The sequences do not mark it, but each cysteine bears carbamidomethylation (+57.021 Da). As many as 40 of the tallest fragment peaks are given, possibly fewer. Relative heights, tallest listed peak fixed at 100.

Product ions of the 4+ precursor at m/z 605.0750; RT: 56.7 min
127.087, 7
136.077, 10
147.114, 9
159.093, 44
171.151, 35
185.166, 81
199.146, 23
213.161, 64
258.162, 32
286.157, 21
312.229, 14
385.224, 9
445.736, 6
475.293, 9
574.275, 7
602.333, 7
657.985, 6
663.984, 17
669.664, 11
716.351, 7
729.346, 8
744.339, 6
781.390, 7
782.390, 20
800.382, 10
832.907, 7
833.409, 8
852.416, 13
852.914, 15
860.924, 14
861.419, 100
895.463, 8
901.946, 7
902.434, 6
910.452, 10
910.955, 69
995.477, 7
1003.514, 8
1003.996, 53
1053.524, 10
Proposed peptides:
#1 IVVVWVGTN[Deamidated]NHGHTAEQVTGGIK (40%)
#2 IVVVWVGTNN[Deamidated]HGHTAEQVTGGIK (35%)
#3 IVVVWVGTNNHGHTAEQ[Deamidated]VTGGIK (15%)
Source protein: Platelet-activating factor acetylhydrolase IB subunit alpha1 (PAFAH1B3, Q15102)
Position in protein: 96-118
Observed mass: 2416.271 Da
Fragment matches for the first candidate:
| m/z | ion |
|---|---|
| 861.42 | y_17++ |
| 185.17 | a_2 |
| 910.96 | y_18++ |
| 213.16 | b_2 |
| 1004.00 | y_19++ |
| 159.09 | imm. W |
| 171.15 | int. VV-CO |
| 258.16 | int. VW-CO |
| 199.15 | int. VV |
| 286.16 | int. VW |
| 782.39 | y_15++ |
| 852.91 | y_17-NH3++ |
| 312.23 | b_3 |
| 852.42 | y_17-H2O++ |
| 669.66 | y_19+++ |
| 1053.52 | y_20++ |
| 385.22 | int. VVW |
| 147.11 | y_1 |
| 475.29 | y_5 |
| 833.41 | y_16++ M+1 |
| 832.91 | y_16++ |
| 995.48 | y_19-NH3++ |
| 901.95 | y_18-H2O++ |
| 716.35 | y_14-NH3++ |
| 902.43 | y_18-NH3++ |

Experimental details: organism=Homo sapiens. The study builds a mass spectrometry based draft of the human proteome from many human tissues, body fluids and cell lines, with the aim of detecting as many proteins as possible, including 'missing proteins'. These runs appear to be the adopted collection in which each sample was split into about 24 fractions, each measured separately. Proteolysis was carried out with trypsin. Tandem mass spectra were obtained by HCD.